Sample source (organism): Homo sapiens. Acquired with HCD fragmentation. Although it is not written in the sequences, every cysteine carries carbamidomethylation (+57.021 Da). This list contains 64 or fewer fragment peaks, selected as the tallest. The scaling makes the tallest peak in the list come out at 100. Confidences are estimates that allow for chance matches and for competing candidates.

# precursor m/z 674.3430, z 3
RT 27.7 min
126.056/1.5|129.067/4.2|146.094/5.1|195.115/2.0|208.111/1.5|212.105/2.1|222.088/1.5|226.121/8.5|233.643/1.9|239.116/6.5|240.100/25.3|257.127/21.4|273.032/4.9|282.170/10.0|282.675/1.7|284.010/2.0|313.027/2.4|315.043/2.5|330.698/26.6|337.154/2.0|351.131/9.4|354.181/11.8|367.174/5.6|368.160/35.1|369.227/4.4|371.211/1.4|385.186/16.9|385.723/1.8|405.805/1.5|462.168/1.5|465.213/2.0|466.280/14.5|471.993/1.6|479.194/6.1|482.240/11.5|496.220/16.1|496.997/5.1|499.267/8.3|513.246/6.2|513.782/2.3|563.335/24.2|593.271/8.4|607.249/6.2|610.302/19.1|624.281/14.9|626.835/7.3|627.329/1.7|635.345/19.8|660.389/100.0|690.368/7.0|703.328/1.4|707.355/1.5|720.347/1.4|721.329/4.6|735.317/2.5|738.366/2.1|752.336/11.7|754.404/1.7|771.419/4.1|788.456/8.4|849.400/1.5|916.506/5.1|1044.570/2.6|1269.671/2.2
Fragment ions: y3+ at 369.227, y4+ at 466.280, y4++ at 233.643, y5+ at 563.335, y5++ at 282.170, y6+ at 660.389, y6++ at 330.698, y7+ at 788.456, y8+ at 916.506, y9+ at 1044.570, y11+ at 1269.671, y11++ at 635.345, b2+ at 240.100, b3+ at 368.160, b4+ at 496.220, b5+ at 624.281, b6+ at 752.336, b7+ at 849.400, y7-NH3+ at 771.419, y11-NH3++ at 626.835, b2-H2O+ at 222.088, b3-NH3+ at 351.131, b4-NH3+ at 479.194, b5-NH3+ at 607.249, b6-NH3+ at 735.317, a2+ at 212.105, int. PP at 195.115, int. QP at 226.121, int. QQ at 257.127, int. QQP at 354.181, int. QQQ at 385.186, int. QQQP at 482.240, int. QQQQ at 513.246, int. PQQQQ at 610.302, int. PQQQQP at 707.355
Hits:
1. (-17.03)-QQQQQQPQQQQPPPPPR, 99%
PTMs: cyclisation to pyroglutamate on the N-terminus
Precursor error: +9.7 ppm
Share of listed intensity explained: 83%
Cleavages seen: 13 of 16
From protein: H2.0-like homeobox protein (HLX, Q14774)
Residues: 127-143
Order not fixed by the main ion series: Q1-Q2, P15-R17